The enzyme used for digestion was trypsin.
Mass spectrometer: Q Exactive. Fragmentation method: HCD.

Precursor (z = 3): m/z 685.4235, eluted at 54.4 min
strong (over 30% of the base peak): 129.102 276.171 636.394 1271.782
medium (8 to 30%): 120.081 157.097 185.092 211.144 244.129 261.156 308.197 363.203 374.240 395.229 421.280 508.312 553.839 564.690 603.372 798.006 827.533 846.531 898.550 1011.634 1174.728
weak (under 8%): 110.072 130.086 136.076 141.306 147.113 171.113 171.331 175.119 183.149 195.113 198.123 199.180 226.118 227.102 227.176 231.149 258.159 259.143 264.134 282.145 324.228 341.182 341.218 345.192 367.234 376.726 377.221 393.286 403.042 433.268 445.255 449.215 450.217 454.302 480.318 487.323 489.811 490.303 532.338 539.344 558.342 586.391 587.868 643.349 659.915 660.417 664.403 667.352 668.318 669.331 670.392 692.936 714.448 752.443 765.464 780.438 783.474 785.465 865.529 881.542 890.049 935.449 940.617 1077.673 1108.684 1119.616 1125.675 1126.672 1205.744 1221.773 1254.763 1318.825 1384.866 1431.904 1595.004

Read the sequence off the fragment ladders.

The precursor has m/z 685.4235 and charge 3+, which gives a neutral mass of 2053.249 Da.

y ladder, starting at 19.018 for water plus a proton, read from the C-terminus:
y1 147.113: +128.095 = K
y2 261.156: +114.043 = N
y3 374.240: +113.084 = L/I
y4 487.323: +113.083 = L/I
y5 586.391: +99.068 = V
y6 714.448: +128.057 = Q
y7 827.533: +113.085 = L/I
y8 940.617: +113.084 = L/I
y9 1077.673: +137.056 = H
y10 1174.728: +97.055 = P
y11 1271.782: +97.054 = P
y12 1384.866: +113.084 = L/I
y14 1595.004: +210.138 = tentatively L/I + P, order unknown
From the final y ion to the whole peptide (MH+): 459.25 = a stretch that the mass alone does not identify

b ions in order from the N-terminus, measured from a proton (1.007):
b2 276.171: +275.164 = tentatively F + K, order unknown
b3 363.203: +87.032 = S
b ion 670.392: +307.189 = a stretch that the mass alone does not identify
b ion 783.474: +113.082 = L/I

Joining the ladders at b 363.203 and y 1595.004: 97.06 = P

These steps get as far as {275.164}SP{210.138}LPPHLLQVLLNK, leaving the gaps open. I and L are not distinguished.

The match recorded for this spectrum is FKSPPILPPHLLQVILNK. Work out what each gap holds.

Gap 275.164 -> FK (275.163)
Gap 210.138 -> PI (210.137)
Peptide mass: 2053.245 Da (calculated).

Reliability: 0.99
Fragment annotation:
H immonium 110.072
F immonium 120.081
y1-H2O 129.102
y1-NH3 130.086
y1 147.113
int SP-CO 157.097
int PI-CO 183.149
int SP 185.092
int PP 195.113
int IL-CO 199.180
int PI 211.144
int IL 227.176
y2-NH3 244.129
b2-H2O 258.159
b2-NH3 259.143
y2 261.156
int SPP-H2O 264.134
b2 276.171
int SPP 282.145
int PPI 308.197
int PIL 324.228
int LQV 341.218
b3-H2O 345.192
b3 363.203
y3 374.240
int SPPI 395.229
int PPIL 421.280
int LPPH 445.255
int LLQV 454.302
y4 487.323
y9++ 539.344
int PPHLL 558.342
y15+++ 564.690
y5 586.391
y10++ 587.868
y11++ 636.394
b6 670.392
y12++ 692.936
y6 714.448
b7-H2O 765.464
b7 783.474
y14++ 798.006
y7 827.533
y15++ 846.531
y16-NH3++ 881.542
y16++ 890.049
y8 940.617
y9 1077.673
y10 1174.728
y11-NH3 1254.763
y11 1271.782
y12 1384.866
y14 1595.004